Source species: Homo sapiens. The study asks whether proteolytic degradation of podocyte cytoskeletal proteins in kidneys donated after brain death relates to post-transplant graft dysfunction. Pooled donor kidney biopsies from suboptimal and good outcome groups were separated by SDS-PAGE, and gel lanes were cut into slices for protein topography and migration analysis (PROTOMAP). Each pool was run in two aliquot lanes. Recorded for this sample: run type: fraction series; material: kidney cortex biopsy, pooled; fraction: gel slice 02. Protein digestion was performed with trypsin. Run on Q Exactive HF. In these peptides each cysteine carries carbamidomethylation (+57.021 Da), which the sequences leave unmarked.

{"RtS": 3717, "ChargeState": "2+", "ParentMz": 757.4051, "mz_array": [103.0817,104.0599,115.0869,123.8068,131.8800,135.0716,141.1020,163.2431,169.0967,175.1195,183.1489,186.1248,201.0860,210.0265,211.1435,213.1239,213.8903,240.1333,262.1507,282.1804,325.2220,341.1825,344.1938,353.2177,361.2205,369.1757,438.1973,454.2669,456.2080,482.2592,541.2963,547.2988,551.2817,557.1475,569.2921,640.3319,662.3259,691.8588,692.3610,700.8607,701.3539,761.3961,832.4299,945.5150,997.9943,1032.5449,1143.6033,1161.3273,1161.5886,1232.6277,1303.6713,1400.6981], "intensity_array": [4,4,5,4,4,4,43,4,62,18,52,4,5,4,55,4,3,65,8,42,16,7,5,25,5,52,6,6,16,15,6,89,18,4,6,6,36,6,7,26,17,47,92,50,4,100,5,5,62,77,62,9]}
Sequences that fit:
- LPAAESLAVDWVSR (very strong)
Modifications: none
Theoretical neutral mass: 1512.7936 Da
Explained intensity: 92%
Bonds covered: 13 of 13
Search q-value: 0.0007
Species: Homo sapiens
Observed mass: 1512.796 Da
Residues whose order the peaks leave open: none
Ions assigned: y1 175.1195, y2 262.1507, y3 361.2205, y4 547.2988, y5 662.3259, y6 761.3961, y7 832.4299, y8 945.5150, y9 1032.5449, y10 1161.5886, y11 1232.6277, y12 1303.6713, y13 2+ 700.8607, b2 211.1435, b3 282.1804, b4 353.2177, b5 482.2592, b6 569.2921, y3-NH3 344.1938, y13-H2O 2+ 691.8588, b6-H2O 551.2817, a2 183.1489, a4 325.2220, a5 454.2669, a6 541.2963, int. PA-CO 141.1020, int. PA 169.0967, int. AE 201.0860, int. PAA 240.1333, int. PAAE 369.1757, int. PAAES 456.2080, y13-H2O 2+ 13C 692.3610